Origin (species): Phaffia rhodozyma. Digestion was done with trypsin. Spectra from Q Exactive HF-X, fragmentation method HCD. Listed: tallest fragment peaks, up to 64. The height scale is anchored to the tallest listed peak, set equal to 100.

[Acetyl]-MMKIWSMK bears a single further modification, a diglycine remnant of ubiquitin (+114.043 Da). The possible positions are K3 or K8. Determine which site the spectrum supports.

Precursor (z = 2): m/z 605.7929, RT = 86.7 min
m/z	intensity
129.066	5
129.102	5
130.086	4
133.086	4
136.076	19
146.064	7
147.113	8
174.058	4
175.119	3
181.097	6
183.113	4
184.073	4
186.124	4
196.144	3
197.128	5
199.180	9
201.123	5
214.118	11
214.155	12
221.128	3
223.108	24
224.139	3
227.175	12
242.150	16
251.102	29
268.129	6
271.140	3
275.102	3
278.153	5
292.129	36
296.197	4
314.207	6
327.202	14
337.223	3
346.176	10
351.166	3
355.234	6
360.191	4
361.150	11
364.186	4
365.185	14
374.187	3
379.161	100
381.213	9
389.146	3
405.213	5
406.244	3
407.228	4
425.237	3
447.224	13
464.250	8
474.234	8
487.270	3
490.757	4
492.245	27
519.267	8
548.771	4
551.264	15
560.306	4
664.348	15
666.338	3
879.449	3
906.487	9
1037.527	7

y(3) at 365.185, y(4) at 551.264 and y(5) at 664.348 can be explained by K3 but not by K8. Modification site K3, peptide [Acetyl]-MMK[GG]IWSMK.

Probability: 0.99
Fragment assignments:
129.102: y(1)-H2O
130.086: y(1)-NH3
146.064: a(1)
147.113: y(1)
174.058: b(1)
278.153: y(2)
365.185: y(3)
519.267: y(7)^2
551.264: y(4)
664.348: y(5)
906.487: y(6)
1037.527: y(7)